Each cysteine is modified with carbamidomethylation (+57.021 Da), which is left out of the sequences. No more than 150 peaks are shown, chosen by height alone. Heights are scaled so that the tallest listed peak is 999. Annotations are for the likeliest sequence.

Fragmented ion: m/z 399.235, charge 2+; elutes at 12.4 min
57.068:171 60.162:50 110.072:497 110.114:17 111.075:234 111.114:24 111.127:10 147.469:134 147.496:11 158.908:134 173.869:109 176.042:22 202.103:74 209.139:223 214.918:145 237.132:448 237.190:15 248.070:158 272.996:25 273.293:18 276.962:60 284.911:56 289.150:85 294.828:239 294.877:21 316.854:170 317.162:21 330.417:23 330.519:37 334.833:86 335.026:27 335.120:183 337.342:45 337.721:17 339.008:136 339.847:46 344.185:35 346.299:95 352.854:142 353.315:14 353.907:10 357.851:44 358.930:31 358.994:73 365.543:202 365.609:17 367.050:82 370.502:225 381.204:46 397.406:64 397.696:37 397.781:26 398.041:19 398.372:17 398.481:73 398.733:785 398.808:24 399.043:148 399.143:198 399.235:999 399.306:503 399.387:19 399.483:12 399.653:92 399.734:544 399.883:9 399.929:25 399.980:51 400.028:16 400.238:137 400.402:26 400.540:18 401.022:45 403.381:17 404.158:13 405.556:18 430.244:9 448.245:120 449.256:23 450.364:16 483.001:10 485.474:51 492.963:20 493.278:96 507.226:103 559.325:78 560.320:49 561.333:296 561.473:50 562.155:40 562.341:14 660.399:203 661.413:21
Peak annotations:
110.072  H immonium
209.139  a2
237.132  b2
399.235  precursor++
430.244  y4-H2O
448.245  y4
561.333  y5
562.341  y5 iso1
660.399  y6
Best match: HVISSVR, probability 85%
Elemental formula: C34H60N12O10; Theoretical neutral mass: 796.4555 Da; Taxon: Haloferax mediterranei; Observed mass: 796.455 Da

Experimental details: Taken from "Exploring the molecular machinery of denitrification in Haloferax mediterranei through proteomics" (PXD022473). Material from Haloferax mediterranei ATCC 33500 was analysed. Sample conditions: strain: R-4 (ATCC 33500); material: membrane fraction (detergent micelles); genotype: wild type; treatment: anaerobic with 50 mM nitrate (denitrifying); time: 6 days anaerobic incubation; medium: 20% salt water with 0.5% yeast extract; extract: Triton X-100 solubilised membrane proteins; method: reversed-phase peptide LC, positive ESI QTOF, Auto MS/MS. Proteins were cut into peptides with trypsin. Peptide fragmentation: CID.